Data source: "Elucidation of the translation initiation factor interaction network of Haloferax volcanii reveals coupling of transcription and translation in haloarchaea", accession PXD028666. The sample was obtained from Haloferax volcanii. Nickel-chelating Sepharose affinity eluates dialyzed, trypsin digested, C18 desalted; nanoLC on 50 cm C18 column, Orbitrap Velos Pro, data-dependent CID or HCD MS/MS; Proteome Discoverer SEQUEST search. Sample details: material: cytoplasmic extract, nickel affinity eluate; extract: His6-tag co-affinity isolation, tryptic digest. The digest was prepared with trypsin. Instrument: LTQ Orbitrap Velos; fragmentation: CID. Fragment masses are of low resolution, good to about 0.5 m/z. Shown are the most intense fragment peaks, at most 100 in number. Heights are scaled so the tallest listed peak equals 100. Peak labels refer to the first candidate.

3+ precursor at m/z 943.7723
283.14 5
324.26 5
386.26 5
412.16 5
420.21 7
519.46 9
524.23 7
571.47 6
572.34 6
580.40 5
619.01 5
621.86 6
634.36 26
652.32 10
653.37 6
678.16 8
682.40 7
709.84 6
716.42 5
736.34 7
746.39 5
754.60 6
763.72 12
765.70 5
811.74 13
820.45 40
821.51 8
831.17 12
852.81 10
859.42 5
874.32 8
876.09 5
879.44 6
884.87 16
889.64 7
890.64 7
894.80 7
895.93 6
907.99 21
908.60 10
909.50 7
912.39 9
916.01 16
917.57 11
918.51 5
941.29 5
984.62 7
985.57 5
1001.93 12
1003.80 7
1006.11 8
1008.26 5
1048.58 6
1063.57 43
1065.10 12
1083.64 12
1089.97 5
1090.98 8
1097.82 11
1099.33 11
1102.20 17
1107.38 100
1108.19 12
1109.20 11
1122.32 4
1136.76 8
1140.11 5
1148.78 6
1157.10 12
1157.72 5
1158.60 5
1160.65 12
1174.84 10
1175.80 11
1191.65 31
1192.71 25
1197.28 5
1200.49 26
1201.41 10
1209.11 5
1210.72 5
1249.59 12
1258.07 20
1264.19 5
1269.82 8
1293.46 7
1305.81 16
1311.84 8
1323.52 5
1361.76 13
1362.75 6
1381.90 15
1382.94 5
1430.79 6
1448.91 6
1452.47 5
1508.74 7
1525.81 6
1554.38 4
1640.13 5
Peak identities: {"1107.38": "y21++", "1063.57": "y10", "820.45": "y8", "1191.65": "y11", "1200.49": "y23++", "634.36": "y6", "1192.71": "y11 isotope", "1258.07": "y24++", "1381.90": "b12", "1361.76": "y13", "1001.93": "y19++", "1083.64": "b9", "763.72": "b14++", "917.57": "y9-NH3", "519.46": "y5", "874.32": "y17++", "821.51": "y8 isotope", "984.62": "b8", "1430.79": "y14-H2O", "1525.81": "b14", "1448.91": "y14", "1362.75": "y13 isotope", "918.51": "y9-NH3 isotope", "1382.94": "b12 isotope", "985.57": "b8 isotope"}
Likeliest peptide: WEDGEPNRVGQLSGIQENGEDVSSAR
How sure: high, 99%
PTMs: none | Elemental formula: C116H181N37O46 | Precursor mass error: -0.4 ppm | Matched intensity: 44% | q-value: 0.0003 | From protein: Probable translation initiation factor IF-2 (infB, A0A8T5C3N7) | Location: 507-532 | Species: Haloferax volcanii | Neutral mass: 2828.295 Da | Order not fixed by the main ion series: W1-E2, G4-E5, P6-N7, G10-L12, E17-N18, G19-E20, V22-R26